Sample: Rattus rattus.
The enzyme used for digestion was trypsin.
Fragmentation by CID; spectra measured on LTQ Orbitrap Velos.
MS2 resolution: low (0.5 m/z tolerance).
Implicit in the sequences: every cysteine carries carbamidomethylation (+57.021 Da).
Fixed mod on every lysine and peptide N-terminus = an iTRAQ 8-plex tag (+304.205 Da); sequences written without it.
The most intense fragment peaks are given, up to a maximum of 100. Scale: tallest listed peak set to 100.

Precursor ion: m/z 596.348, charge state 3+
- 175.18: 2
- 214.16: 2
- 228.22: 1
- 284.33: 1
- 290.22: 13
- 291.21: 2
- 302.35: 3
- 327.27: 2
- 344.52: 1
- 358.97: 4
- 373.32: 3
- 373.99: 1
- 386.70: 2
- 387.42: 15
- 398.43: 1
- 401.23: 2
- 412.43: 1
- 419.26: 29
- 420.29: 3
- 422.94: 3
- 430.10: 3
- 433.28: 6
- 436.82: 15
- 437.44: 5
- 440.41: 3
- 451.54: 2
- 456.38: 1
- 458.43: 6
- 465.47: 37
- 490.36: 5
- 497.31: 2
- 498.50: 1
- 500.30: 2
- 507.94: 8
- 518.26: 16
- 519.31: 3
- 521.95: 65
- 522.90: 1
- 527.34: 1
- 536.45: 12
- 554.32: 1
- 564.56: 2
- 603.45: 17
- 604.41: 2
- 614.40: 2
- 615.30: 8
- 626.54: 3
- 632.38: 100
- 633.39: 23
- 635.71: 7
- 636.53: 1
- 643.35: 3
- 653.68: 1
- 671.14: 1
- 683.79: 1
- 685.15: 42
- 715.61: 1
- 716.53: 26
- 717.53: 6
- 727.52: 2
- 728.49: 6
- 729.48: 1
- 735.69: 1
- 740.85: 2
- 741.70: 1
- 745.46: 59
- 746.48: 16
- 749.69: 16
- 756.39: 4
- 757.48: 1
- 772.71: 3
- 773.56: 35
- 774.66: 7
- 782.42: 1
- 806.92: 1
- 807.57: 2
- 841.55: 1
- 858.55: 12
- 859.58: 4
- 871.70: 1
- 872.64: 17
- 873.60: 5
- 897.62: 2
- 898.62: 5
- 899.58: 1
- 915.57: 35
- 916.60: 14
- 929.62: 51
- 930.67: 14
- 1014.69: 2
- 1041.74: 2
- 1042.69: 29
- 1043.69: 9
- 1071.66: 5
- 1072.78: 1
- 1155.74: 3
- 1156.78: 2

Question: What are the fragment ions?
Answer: 290.22 is y(2) | 419.26 is y(3) | 518.26 is y(4) | 632.38 is y(5) | 745.46 is y(6) | 373.32 is y(6)++ | 858.55 is y(7) | 430.10 is y(7)++ | 915.57 is y(8) | 458.43 is y(8)++ | 1014.69 is y(9) | 507.94 is y(9)++ | 1071.66 is y(10) | 536.45 is y(10)++ | 433.28 is b(1) | 490.36 is b(2) | 603.45 is b(3) | 716.53 is b(4) | 773.56 is b(5) | 387.42 is b(5)++ | 872.64 is b(6) | 436.82 is b(6)++ | 929.62 is b(7) | 465.47 is b(7)++ | 1042.69 is b(8) | 521.95 is b(8)++ | 1155.74 is b(9) | 685.15 is b(11)++ | 749.69 is b(12)++ | 401.23 is y(3)-H2O | 614.40 is y(5)-H2O | 615.30 is y(5)-NH3 | 728.49 is y(6)-NH3 | 626.54 is b(10)-H2O++ | 420.29 is y(3) isotope | 519.31 is y(4) isotope | 604.41 is b(3) isotope | 633.39 is y(5) isotope | 717.53 is b(4) isotope | 729.48 is y(6)-NH3 isotope | 746.48 is y(6) isotope | 774.66 is b(5) isotope | 859.58 is y(7) isotope | 873.60 is b(6) isotope | 916.60 is y(8) isotope | 930.67 is b(7) isotope | 1043.69 is b(8) isotope | 1072.78 is y(10) isotope | 1156.78 is b(9) isotope

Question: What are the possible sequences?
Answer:
1. QGLIGVGLINVEDR, probability 99%

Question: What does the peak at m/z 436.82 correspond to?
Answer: The peak at m/z 436.82 comes from b(6)++, that is, the first 6 residues (QGLIGV), charge 2+.